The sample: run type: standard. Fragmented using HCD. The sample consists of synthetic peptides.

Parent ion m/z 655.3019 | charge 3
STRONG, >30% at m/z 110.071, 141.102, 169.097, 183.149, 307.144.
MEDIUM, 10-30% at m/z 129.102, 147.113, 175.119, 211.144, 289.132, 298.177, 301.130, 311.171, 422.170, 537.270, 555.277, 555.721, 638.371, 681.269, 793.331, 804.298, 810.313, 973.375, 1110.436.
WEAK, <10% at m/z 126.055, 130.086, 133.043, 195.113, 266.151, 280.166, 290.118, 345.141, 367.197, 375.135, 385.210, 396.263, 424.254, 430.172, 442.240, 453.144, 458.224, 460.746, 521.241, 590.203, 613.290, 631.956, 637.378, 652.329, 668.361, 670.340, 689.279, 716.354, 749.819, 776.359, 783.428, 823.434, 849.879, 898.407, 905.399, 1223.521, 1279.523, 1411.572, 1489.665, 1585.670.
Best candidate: APPLSSSTIHYEC(+57.02)VDC(+57.02)K (very strong, 99%)
Calculated mass: 1962.8815 Da
Error: +1.2 ppm
Share of listed intensity explained: 75%
Neutral mass: 1962.884 Da
Residues the ladder does not order: A1-P2, S6-T8
Peak assignments:
110.071 → imm. H
129.102 → y1-H2O
130.086 → y1-NH3
133.043 → imm. C(cam)
141.102 → a2
147.113 → y1
169.097 → b2
183.149 → int. PL-CO
195.113 → int. PP
211.144 → int. PL
266.151 → b3
280.166 → int. PLS-H2O
289.132 → y2-H2O
290.118 → y2-NH3
298.177 → int. PLS
301.130 → int. HY
307.144 → y2
375.135 → int. C(+57.02)VD
385.210 → int. PLSS
422.170 → y3
430.172 → int. HYE
453.144 → int. YEC(+57.02)
521.241 → y4
555.721 → y8^2+
590.203 → int. HYEC(+57.02)
681.269 → y5
749.819 → y12^2+
793.331 → y13^2+
810.313 → y6
849.879 → y14^2+
898.407 → y15^2+
973.375 → y7
1110.436 → y8
1223.521 → y9
1585.670 → y13